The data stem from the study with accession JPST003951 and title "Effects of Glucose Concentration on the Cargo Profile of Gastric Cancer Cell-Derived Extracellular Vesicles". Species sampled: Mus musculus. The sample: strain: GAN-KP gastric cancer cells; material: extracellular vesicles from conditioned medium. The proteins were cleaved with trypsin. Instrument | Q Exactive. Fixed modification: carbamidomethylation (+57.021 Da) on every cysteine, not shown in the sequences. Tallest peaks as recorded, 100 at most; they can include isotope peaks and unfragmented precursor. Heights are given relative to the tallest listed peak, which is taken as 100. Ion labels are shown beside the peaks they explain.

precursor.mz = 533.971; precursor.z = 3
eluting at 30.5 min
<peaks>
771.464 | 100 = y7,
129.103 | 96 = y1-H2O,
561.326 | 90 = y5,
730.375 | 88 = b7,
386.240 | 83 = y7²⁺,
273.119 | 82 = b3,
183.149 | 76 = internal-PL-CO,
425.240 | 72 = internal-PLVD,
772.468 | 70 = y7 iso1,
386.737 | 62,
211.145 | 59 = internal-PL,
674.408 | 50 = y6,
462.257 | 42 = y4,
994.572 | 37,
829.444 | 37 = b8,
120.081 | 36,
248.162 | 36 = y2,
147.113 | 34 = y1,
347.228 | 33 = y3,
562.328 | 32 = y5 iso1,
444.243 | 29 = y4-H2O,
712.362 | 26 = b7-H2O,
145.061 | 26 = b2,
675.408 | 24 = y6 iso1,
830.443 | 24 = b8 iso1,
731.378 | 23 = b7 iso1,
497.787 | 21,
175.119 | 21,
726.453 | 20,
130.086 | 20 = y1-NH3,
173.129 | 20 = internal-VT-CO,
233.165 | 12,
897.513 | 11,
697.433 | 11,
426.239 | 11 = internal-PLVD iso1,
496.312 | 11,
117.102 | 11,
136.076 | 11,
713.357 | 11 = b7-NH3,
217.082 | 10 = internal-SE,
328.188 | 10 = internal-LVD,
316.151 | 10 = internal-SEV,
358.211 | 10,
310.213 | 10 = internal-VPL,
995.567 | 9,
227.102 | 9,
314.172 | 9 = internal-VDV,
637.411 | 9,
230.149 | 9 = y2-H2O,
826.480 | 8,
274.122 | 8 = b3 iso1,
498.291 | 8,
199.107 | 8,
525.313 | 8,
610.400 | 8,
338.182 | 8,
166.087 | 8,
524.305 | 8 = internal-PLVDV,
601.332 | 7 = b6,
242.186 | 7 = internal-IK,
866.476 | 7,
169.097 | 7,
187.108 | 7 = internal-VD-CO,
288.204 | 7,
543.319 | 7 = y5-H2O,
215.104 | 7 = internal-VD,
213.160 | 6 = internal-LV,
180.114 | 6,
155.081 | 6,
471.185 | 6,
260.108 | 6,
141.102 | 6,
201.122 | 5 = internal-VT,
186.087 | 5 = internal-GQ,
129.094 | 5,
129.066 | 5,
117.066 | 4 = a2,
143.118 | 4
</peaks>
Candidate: SGQIKSEVPLVDVTK
Confidence: confident, 99%
Modified residues: none
Elemental formula: C70H122N18O24
Monoisotopic mass: 1598.8879 Da
Explained intensity: 77%
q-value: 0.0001
Protein: Unconventional myosin-Ib (Myo1b, P46735)
Residues: 993-1007
Taxon: Mus musculus